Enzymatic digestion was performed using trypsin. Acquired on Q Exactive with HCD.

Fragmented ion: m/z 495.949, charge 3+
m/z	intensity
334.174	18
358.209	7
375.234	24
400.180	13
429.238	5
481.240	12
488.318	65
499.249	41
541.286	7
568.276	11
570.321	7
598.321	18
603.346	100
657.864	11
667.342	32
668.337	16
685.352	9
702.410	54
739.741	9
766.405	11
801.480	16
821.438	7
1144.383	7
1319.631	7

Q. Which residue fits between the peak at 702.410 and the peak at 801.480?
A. Gap 99.070: valine (V), residue mass 99.068.

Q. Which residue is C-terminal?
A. R (arginine).

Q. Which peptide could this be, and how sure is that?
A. VPTSNVSVVDLTVR
Chance of being right: 0.98

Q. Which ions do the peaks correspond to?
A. 603.346: y5; 488.318: y4; 702.410: y6; 499.249: b5; 667.342: b7-H2O; 375.234: y3; 598.321: b6; 801.480: y7; 400.180: internal PTSN; 481.240: b5-H2O; 766.405: b8-H2O; 685.352: b7; 358.209: y3-NH3; 570.321: a6

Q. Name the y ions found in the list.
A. y3, y4, y5, y6 and y7.

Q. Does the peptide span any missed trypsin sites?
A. It has none.

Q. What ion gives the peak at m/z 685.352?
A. m/z 685.352 is due to b7, that is, the first 7 residues (VPTSNVS), charge 1+.